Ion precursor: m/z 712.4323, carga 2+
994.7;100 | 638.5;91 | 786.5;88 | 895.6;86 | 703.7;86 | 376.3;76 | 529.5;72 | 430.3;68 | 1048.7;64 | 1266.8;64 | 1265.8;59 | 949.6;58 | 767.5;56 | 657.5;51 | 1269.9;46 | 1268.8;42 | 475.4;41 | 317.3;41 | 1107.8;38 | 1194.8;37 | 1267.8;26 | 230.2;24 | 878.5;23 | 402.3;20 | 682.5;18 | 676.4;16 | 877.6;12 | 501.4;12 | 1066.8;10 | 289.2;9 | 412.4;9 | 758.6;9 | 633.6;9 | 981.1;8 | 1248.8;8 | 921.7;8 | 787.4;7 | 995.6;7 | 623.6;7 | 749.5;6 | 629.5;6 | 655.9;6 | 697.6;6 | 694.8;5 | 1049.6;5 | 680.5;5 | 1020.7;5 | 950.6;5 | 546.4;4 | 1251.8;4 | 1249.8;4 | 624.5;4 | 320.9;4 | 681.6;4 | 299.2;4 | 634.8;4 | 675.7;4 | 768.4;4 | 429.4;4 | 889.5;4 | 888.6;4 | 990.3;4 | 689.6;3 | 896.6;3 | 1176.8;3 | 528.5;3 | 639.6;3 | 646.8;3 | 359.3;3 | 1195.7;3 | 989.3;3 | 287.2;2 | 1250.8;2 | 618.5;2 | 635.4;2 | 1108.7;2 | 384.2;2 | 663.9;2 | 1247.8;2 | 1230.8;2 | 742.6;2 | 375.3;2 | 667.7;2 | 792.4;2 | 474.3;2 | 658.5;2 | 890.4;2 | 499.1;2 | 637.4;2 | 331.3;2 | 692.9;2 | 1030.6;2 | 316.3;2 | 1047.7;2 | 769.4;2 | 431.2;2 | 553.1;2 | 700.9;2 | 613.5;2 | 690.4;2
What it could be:
1) [TMT6plex]-SIVQEYVK[TMT6plex] (99%)
Modified residues: a TMT 6/10/11-plex tag on the N-terminus and a TMT 6/10/11-plex tag on K8 | Calculated mass: 1422.8488 Da | Share of listed intensity explained: 69% | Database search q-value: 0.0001 | Protein: tRNA (guanosine(18)-2'-O)-methyltransferase TARBP1 (TARBP1, Q13395) | Protein's organism: Homo sapiens | Observed mass: 1422.850 Da
Peak annotations: y6 994.7, y3 638.5, b5 786.5, y5 895.6, precursor-H2O 2+ 703.7, y1 376.3, b3 529.5, b2 430.3, b7 1048.7, b6 949.6, y4 767.5, b4 657.5, y2 475.4, b1 317.3, y7 1107.8, y5-NH3 878.5, a2 402.3, y5-H2O 877.6, a3 501.4, a1 289.2, b2-H2O 412.4, a5 758.6, b5 isotope 787.4, y6 isotope 995.6, y4-H2O 749.5, a4 629.5, b7 isotope 1049.6, b6 isotope 950.6, y5 isotope 896.6, y1-NH3 359.3, y7 isotope 1108.7, b4 isotope 658.5, b7-H2O 1030.6, b2 isotope 431.2

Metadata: Taxon: Homo sapiens. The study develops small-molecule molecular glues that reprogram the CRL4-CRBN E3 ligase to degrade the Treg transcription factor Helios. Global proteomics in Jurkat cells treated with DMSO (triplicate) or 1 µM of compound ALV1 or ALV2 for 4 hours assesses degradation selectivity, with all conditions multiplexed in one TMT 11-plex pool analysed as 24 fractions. Experimental condition: run type: fraction series; strain: Jurkat; material: cells; health: T-cell acute lymphoblastic leukemia cell line; time: 4 hours; tmt channels: vehicle (DMSO) x3, ALV1 1 µM, ALV2 1 µM; fraction: 17. Digested with trypsin. Note that the data were acquired on Orbitrap Fusion Lumos with CID fragmentation. Fragment m/z values are accurate only to about 0.5.